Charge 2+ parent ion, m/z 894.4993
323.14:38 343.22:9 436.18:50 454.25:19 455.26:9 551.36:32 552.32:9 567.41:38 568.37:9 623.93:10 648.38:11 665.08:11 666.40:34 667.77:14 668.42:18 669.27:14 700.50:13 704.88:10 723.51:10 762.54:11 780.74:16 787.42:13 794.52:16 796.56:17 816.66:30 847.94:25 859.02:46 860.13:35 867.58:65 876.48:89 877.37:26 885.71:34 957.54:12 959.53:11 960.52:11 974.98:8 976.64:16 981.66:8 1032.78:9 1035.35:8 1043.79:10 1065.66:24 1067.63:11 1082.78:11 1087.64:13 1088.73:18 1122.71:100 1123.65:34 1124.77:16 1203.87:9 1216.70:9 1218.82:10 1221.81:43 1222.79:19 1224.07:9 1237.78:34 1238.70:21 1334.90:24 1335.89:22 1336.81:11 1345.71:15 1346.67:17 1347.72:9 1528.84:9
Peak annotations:
| m/z | ion |
|---|---|
| 551.36 | y(4) |
| 794.52 | y(6) |
| 1065.66 | y(9) |
| 1122.71 | y(10) |
| 1221.81 | y(11) |
| 1334.90 | y(12) |
| 816.66 | y(15)++ |
| 454.25 | b(4) |
| 567.41 | b(5) |
| 723.51 | b(7) |
| 1237.78 | b(12) |
| 1528.84 | b(14) |
| 323.14 | b(3)-H2O |
| 436.18 | b(4)-H2O |
| 762.54 | b(8)-H2O |
| 976.64 | b(10)-H2O |
| 648.38 | y(5)-H2O or b(6)-H2O |
| 666.40 | y(5) or b(6) |
| 885.71 | prec-H2O++ |
| 552.32 | y(4) isotope |
| 568.37 | b(5) isotope |
| 1123.65 | y(10) isotope |
| 1222.79 | y(11) isotope |
| 1238.70 | b(12) isotope |
| 1335.89 | y(12) isotope |
ID: [+27.9949]-QPSILVGGTLKDYQIK
P(correct): 0.90
Theoretical neutral mass: 1786.9829 Da; Mass error: +0.6 ppm; Bond coverage: 8 of 15; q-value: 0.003; Protein's organism: Saccharomyces cerevisiae; Order taken from the database: P2-I4, G8-L10, K11-D12, Y13-Q14, I15-K16

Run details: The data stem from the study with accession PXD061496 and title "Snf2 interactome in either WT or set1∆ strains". This one is from Saccharomyces cerevisiae. Experimental condition: material: Snf2-GFP affinity purification; extract: GFP nanobody pull-down, in-gel trypsin digest. Cleavage enzyme: trypsin. Tandem mass spectra were obtained on Orbitrap Fusion. Fragments were measured at unit resolution, so match them within 0.5 m/z.